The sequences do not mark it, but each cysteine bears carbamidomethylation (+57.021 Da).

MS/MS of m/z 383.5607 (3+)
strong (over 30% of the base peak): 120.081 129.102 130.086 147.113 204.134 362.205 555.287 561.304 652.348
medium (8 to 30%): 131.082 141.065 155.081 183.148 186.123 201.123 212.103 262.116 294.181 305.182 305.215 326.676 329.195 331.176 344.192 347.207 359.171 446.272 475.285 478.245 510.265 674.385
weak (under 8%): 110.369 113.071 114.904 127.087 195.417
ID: KAFVDLLGTGK
Probability: 99%
PTMs: none; Chemical formula: C53H89N13O15; Mass error: +0.1 ppm; Bond coverage: 8 of 10; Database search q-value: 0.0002; Species: Cupriavidus necator; Measured neutral mass: 1147.660 Da
Matched peaks: 120.081 (F immonium), 129.102 (y1-H2O), 130.086 (y1-NH3), 147.113 (y1), 186.123 (y2-H2O), 204.134 (y2), 305.182 (y3), 329.195 (b3-H2O), 344.192 (y4-H2O), 347.207 (b3), 362.205 (y4), 446.272 (b4), 475.285 (y5), 561.304 (b5), 674.385 (b6)

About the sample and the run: This sample is of Cupriavidus necator H16 origin. Recorded for this sample: strain: Re2058/pCB113 (derived from H16); material: promoter pull-down eluate from crude protein extract; medium: mineral salts medium with canola oil and urea; treatment: promoter DNA pull-down. Proteolytic enzyme: trypsin. Instrument of acquisition: Q Exactive HF. Fragments with a clear isotope pattern were recalculated as singly charged ions.